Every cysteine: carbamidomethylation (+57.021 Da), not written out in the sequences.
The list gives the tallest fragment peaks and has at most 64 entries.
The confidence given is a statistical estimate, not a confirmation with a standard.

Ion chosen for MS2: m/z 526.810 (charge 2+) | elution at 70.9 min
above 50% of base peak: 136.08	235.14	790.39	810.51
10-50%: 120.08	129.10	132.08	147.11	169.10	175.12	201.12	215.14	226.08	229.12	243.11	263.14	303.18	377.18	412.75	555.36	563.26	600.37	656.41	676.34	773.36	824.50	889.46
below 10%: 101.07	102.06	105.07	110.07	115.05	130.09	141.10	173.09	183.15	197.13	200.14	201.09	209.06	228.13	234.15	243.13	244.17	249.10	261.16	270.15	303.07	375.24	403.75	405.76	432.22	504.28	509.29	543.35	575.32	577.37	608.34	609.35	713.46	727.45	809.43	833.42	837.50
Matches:
1. NQPLGPVLSK [0.90]
Modifications: none
Molecular formula: C47H81N13O14
Theoretical neutral mass: 1051.6026 Da
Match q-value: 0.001
Protein's organism: Homo sapiens
Neutral mass: 1051.605 Da
Residues the ladder does not order: N1-Q2, P6-L8
Assigned peaks: 147.11 = y1 +K, 234.15 = y2 +S, 543.35 = y5 +PVL, 600.37 = y6 +G, 713.46 = y7 +L, 810.51 = y8 +P, 405.76 = y8(2+), 243.11 = b2 +NQ, 129.10 = y1-H2O, 130.09 = y1-NH3, 226.08 = b2-NH3, 101.07 = immonium Q
Probable co-eluting peptide: YVNLMEQR/2 at m/z 526.76, with 175.12 = y1, 263.14 = b2, 303.18 = y2, 377.18 = b3, 432.22 = y3, 563.26 = y4, 676.34 = y5, 790.39 = y6, 889.46 = y7

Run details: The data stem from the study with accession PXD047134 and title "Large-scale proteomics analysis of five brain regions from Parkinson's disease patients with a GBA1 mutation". The sample comes from Homo sapiens. Sample details: material: brain tissue; clinical group: idiopathic Parkinson's disease. Cleaved with trypsin. Setup: Q Exactive HF, HCD.